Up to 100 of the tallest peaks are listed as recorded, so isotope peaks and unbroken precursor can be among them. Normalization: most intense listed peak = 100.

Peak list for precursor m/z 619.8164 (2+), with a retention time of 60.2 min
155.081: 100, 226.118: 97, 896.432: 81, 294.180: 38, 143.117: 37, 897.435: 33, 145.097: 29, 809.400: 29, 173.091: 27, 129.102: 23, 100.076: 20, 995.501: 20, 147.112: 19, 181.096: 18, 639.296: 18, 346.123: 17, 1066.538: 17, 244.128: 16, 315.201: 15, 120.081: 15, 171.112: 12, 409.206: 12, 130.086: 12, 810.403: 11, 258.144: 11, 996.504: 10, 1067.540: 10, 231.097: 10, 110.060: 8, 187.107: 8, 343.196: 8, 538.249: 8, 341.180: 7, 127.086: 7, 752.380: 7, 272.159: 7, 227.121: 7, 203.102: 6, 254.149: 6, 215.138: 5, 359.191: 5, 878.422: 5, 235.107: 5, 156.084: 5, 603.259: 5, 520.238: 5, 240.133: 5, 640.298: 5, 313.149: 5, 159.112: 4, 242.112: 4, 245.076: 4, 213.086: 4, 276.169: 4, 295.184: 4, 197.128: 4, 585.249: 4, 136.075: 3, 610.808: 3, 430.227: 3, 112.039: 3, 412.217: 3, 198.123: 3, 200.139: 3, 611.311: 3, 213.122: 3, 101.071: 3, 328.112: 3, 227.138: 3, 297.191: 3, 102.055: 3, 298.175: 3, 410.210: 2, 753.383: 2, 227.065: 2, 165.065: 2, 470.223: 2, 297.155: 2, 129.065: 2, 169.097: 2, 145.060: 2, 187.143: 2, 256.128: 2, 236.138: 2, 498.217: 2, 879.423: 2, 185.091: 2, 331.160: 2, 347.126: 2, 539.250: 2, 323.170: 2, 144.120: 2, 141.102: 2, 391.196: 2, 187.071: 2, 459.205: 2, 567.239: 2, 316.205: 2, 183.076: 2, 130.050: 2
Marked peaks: 147.112 y1, 294.180 y2, 409.206 y3, 538.249 y4, 639.296 y5, 752.380 y6, 809.400 y7, 896.432 y8, 995.501 y9, 1066.538 y10, 173.091 b2, 244.128 b3, 343.196 b4, 430.227 b5, 129.102 y1-H2O, 130.086 y1-NH3, 276.169 y2-H2O, 391.196 y3-H2O, 520.238 y4-H2O, 878.422 y8-H2O, 155.081 b2-H2O, 226.118 b3-H2O, 412.217 b5-H2O, 145.097 a2, 315.201 a4, 610.808 p-H2O++, 143.117 internal AV-CO, 145.060 internal SG, 159.112 internal VS-CO, 169.097 internal VS-H2O, 171.112 internal AV, 187.107 internal VS, 187.143 internal LT-CO, 197.128 internal LT-H2O, 203.102 internal TE-CO, 213.086 internal TE-H2O, 215.138 internal LT, 227.065 internal ED-H2O, 231.097 internal TE, 240.133 internal AVS-H2O, 245.076 internal ED, 254.149 internal TAV-H2O, 258.144 internal AVS, 272.159 internal TAV, 328.112 internal TED-H2O, 346.123 internal TED, 359.191 internal TAVS, 459.205 internal LTED, 102.055 immonium E, 120.081 immonium F, 144.120 internal AV-CO iso1, 156.084 b2-H2O iso1, 227.121 b3-H2O iso1, 295.184 y2 iso1, 316.205 a4 iso1, 347.126 internal TED iso1, 410.210 y3 iso1, 539.250 y4 iso1, 611.311 p-H2O++ iso1, 640.298 y5 iso1, 753.383 y6 iso1, 810.403 y7 iso1, 879.423 y8-H2O iso1, 897.435 y8 iso1, 996.504 y9 iso1, 1067.540 y10 iso1
Plausible peptides:
* ATAVSGLTEDFK: 99%
PTMs: none
Chemical formula: C54H87N13O20
Calculated mass: 1237.6190 Da
Precursor mass error: -0.6 ppm
Intensity explained: 86%
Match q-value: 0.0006
Organism: Brugia malayi
Neutral mass: 1237.618 Da
Residues the ladder does not order: A1-T2

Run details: The sample material stems from Brugia malayi. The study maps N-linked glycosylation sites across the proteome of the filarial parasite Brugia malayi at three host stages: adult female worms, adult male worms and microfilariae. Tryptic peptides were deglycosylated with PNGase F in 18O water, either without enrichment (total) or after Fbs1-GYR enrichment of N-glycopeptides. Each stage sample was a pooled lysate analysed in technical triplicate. Sample details: material: microfilariae; time: microfilariae; treatment: PNGase F deglycosylation in 18O water; extract: total tryptic peptides (no enrichment). Peptides were generated by digestion with trypsin. The peptide ions were fragmented by HCD; the mass spectrometer was Q Exactive.